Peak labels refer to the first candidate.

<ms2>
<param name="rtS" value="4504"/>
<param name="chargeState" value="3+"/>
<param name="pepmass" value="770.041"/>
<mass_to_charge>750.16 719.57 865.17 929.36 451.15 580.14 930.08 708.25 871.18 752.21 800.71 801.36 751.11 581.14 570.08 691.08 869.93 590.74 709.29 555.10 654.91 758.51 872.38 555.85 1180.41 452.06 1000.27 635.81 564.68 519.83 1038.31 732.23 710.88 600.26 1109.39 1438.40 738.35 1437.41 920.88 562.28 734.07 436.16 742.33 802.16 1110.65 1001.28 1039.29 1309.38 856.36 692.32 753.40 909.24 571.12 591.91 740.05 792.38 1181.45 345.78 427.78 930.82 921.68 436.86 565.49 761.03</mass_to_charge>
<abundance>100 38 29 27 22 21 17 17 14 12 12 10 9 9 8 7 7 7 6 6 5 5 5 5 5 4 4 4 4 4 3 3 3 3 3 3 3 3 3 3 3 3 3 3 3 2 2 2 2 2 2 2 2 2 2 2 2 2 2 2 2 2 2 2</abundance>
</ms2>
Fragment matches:
* 451.15 = y(1)
* 580.14 = y(2)
* 708.25 = y(3)
* 871.18 = y(4)
* 436.16 = y(4)++
* 1000.27 = y(5)
* 564.68 = y(6)++
* 600.26 = y(7)++
* 635.81 = y(8)++
* 869.93 = y(12)++
* 570.08 = b(5)
* 909.24 = b(8)
* 1038.31 = b(9)
* 519.83 = b(9)++
* 1109.39 = b(10)
* 555.10 = b(10)++
* 1180.41 = b(11)
* 590.74 = b(11)++
* 1437.41 = b(13)
* 719.57 = b(13)++
* 800.71 = b(14)++
* 865.17 = b(15)++
* 929.36 = b(16)++
* 562.28 = y(2)-H2O
* 752.21 = a(7)
* 452.06 = y(1) iso1
* 571.12 = b(5) iso1
* 581.14 = y(2) iso1
* 709.29 = y(3) iso1
* 1001.28 = y(5) iso1
* 1039.29 = b(9) iso1
* 1438.40 = b(13) iso1
Peptide candidates:
- DHAM[Oxidation]VPLEEAAQEYQEK[TMTpro] - 0.98
Mods: oxidation on M4 and a TMTpro tag on K17
Formula: C93[13C]7H155N23[15N]2O35S
Calculated monoisotopic mass: 2307.1014 Da
Share of listed intensity explained: 57%
Observed mass: 2307.101 Da

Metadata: The biological material was derived from Homo sapiens. Experimental condition: strain: THP-1; material: cells, anti-FLAG immunoprecipitate; treatment: anti-FLAG pull-down; mixed bait: parental, FLAG-KANSL2, FLAG-KANSL3, FLAG-KAT8. Digestion was done with trypsin. Instrument: Orbitrap Fusion Lumos (fragmentation by CID). Fragments were measured at unit resolution, so match them within 0.5 m/z.